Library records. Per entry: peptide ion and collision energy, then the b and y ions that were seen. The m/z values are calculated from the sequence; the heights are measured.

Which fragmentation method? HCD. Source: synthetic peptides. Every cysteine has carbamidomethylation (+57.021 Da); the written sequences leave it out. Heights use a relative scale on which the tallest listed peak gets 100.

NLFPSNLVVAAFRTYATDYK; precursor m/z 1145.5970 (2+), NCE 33
147.113,9 <y1>
228.134,62 <b2>
310.176,38 <y2>
375.203,54 <b3>
425.203,5 <y3>
526.251,10 <y4>
559.287,4 <b5>
597.288,3 <y5>
786.414,5 <b7>
861.399,4 <y7>
958.499,100 <y17++>
1017.500,6 <y8>
1032.033,36 <y18++>
1164.568,11 <y9>
1235.605,15 <y10>
1306.643,31 <y11>
1405.711,39 <y12>
1504.779,22 <y13>
1617.864,5 <y14>
1915.991,10 <y17>

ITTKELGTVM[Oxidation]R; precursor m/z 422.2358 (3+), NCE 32
175.119,64 <y1>
215.139,52 <b2>
316.187,3 <b3>
322.154,40 <y2>
421.223,41 <y3>
422.742,7 <b8++>
444.282,22 <b4>
472.277,24 <b9++>
475.260,29 <y8++>
522.270,28 <y4>
525.784,26 <y9++>
573.324,16 <b5>
579.292,84 <y5>
692.376,66 <y6>
743.430,5 <b7>
821.419,100 <y7>
949.514,3 <y8>

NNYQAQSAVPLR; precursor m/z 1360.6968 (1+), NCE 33
175.119,100 <y1>
229.093,43 <b2>
385.256,95 <y3>
392.156,74 <b3>
484.324,36 <y4>
520.215,33 <b4>
591.252,59 <b5>
642.393,25 <y6>
719.311,26 <b6>
806.343,21 <b7>
841.489,20 <y8>
877.380,24 <b8>

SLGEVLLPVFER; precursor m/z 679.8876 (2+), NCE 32
175.119,7 <y1>
201.123,22 <b2>
258.145,16 <b3>
304.162,1 <y2>
387.187,19 <b4>
451.230,6 <y3>
486.256,9 <b5>
550.298,2 <y4>
599.340,6 <b6>
647.351,100 <y5>
760.435,50 <y6>
873.519,79 <y7>
972.588,40 <y8>
1101.630,6 <y9>
1158.652,41 <y10>